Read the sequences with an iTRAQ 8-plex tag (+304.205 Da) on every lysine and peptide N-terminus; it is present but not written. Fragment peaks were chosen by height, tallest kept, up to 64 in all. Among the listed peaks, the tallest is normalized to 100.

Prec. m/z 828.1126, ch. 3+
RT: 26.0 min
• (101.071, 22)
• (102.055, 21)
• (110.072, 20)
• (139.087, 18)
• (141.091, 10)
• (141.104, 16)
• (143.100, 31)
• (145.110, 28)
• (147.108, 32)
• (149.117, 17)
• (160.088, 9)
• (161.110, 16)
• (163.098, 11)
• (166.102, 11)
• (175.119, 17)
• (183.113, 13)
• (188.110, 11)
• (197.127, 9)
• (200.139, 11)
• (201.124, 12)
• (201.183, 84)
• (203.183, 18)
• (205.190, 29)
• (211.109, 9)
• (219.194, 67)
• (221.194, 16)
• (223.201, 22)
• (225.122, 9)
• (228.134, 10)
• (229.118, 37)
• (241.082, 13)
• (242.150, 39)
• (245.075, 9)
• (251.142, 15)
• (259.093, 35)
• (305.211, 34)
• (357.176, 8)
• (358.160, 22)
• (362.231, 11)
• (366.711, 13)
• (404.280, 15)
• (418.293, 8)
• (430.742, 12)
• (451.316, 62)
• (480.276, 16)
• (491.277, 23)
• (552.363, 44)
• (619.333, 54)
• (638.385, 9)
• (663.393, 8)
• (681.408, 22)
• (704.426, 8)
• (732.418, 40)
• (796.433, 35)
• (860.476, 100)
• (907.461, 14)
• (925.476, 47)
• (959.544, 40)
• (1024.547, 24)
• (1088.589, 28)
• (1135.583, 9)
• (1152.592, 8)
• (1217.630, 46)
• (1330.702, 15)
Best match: GEQLQVEELQVEDETK
How sure: very high
PTMs: only the fixed ones; Calculated monoisotopic mass: 2481.3060 Da; Precursor mass error: +4.0 ppm; Cleavages seen: 15 of 15; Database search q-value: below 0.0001; Observed mass: 2481.316 Da; Order not shown by the fragments: none
Annotation:
• (101.071, 22) <imm Q>
• (102.055, 21) <imm E>
• (110.072, 20) <unassigned>
• (139.087, 18) <unassigned>
• (141.091, 10) <unassigned>
• (141.104, 16) <unassigned>
• (143.100, 31) <unassigned>
• (145.110, 28) <unassigned>
• (147.108, 32) <unassigned>
• (149.117, 17) <unassigned>
• (160.088, 9) <unassigned>
• (161.110, 16) <unassigned>
• (163.098, 11) <unassigned>
• (166.102, 11) <unassigned>
• (175.119, 17) <unassigned>
• (183.113, 13) <unassigned>
• (188.110, 11) <unassigned>
• (197.127, 9) <unassigned>
• (200.139, 11) <int. QV-CO>
• (201.124, 12) <int. VE-CO>
• (201.183, 84) <unassigned>
• (203.183, 18) <unassigned>
• (205.190, 29) <unassigned>
• (211.109, 9) <int. VE-H2O>
• (219.194, 67) <unassigned>
• (221.194, 16) <unassigned>
• (223.201, 22) <unassigned>
• (225.122, 9) <unassigned>
• (228.134, 10) <int. QV>
• (229.118, 37) <int. VE>
• (241.082, 13) <int. EE-H2O>
• (242.150, 39) <int. QL>
• (245.075, 9) <int. ED>
• (251.142, 15) <unassigned>
• (259.093, 35) <int. EE>
• (305.211, 34) <cleaved tag>
• (357.176, 8) <int. QVE>
• (358.160, 22) <int. VEE>
• (362.231, 11) <b1>
• (366.711, 13) <unassigned>
• (404.280, 15) <unassigned>
• (418.293, 8) <unassigned>
• (430.742, 12) <unassigned>
• (451.316, 62) <y1>
• (480.276, 16) <unassigned>
• (491.277, 23) <b2>
• (552.363, 44) <y2>
• (619.333, 54) <b3>
• (638.385, 9) <unassigned>
• (663.393, 8) <y3-H2O>
• (681.408, 22) <y3>
• (704.426, 8) <a4>
• (732.418, 40) <b4>
• (796.433, 35) <y4>
• (860.476, 100) <b5>
• (907.461, 14) <y5-H2O>
• (925.476, 47) <y5>
• (959.544, 40) <b6>
• (1024.547, 24) <y6>
• (1088.589, 28) <b7>
• (1135.583, 9) <y7-NH3>
• (1152.592, 8) <y7>
• (1217.630, 46) <b8>
• (1330.702, 15) <b9>

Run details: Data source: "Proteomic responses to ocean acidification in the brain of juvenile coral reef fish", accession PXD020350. Derived from Acanthochromis polyacanthus. Conditions of this sample: material: whole brain; time: juvenile, 5 weeks old; extract: protein, tryptic peptides, SCX fractionated; mixed channels: control and elevated CO2 (short-term, long-term, inter-generational) for sensitive and tolerant parental phenotypes. Digest: trypsin. For these measurements the instrument was Q Exactive HF.